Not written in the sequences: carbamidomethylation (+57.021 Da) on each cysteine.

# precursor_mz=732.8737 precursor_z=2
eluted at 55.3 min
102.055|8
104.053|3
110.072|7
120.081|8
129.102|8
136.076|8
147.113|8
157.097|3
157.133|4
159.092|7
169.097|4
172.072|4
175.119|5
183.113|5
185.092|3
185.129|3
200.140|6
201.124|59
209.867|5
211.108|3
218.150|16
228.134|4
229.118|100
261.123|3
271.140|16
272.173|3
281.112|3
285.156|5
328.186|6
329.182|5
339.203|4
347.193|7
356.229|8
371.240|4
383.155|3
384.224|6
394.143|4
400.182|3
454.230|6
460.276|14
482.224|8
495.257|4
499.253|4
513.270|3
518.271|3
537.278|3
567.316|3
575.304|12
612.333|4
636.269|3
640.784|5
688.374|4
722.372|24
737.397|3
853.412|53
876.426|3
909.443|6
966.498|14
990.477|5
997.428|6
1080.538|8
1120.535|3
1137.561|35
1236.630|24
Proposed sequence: VEVGNIMFDLEAK - high
Modifications: none
Theoretical neutral mass: 1463.7330 Da
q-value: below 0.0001
From protein: Polyribonucleotide nucleotidyltransferase (pnp, Q0KCT4)
Position in protein: 293-305
Organism: Cupriavidus necator
Order taken from the database: V1-E2
Fragment assignments:
102.055|8 <E immonium>
104.053|3 <M immonium>
110.072|7 <?>
120.081|8 <F immonium>
129.102|8 <y1-H2O>
136.076|8 <?>
147.113|8 <y1>
157.097|3 <int(VG)>
157.133|4 <?>
159.092|7 <?>
169.097|4 <?>
172.072|4 <int(GN)>
175.119|5 <?>
183.113|5 <?>
185.092|3 <?>
185.129|3 <?>
200.140|6 <y2-H2O>
201.124|59 <a2>
209.867|5 <?>
211.108|3 <b2-H2O>
218.150|16 <y2>
228.134|4 <int(NI)>
229.118|100 <b2>
261.123|3 <?>
271.140|16 <int(VGN)>
272.173|3 <?>
281.112|3 <?>
285.156|5 <int(GNI)>
328.186|6 <b3>
329.182|5 <y3-H2O>
339.203|4 <?>
347.193|7 <y3>
356.229|8 <?>
371.240|4 <?>
383.155|3 <?>
384.224|6 <int(VGNI)>
394.143|4 <int(MFD)>
400.182|3 <int(EVGN)>
454.230|6 <?>
460.276|14 <y4>
482.224|8 <b5-NH3>
495.257|4 <?>
499.253|4 <b5>
513.270|3 <?>
518.271|3 <?>
537.278|3 <?>
567.316|3 <?>
575.304|12 <y5>
612.333|4 <b6>
636.269|3 <?>
640.784|5 <?>
688.374|4 <?>
722.372|24 <y6>
737.397|3 <?>
853.412|53 <y7>
876.426|3 <?>
909.443|6 <?>
966.498|14 <y8>
990.477|5 <?>
997.428|6 <?>
1080.538|8 <y9>
1120.535|3 <y10-NH3>
1137.561|35 <y10>
1236.630|24 <y11>

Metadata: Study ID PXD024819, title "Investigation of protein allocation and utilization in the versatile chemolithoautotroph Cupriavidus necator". The analysed material came from Cupriavidus necator H16. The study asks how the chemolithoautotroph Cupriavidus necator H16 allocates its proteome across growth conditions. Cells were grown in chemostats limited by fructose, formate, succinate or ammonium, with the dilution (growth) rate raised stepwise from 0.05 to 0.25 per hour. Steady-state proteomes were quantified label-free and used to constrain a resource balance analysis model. Digest: trypsin. Instrument: Q Exactive HF; fragmentation: HCD.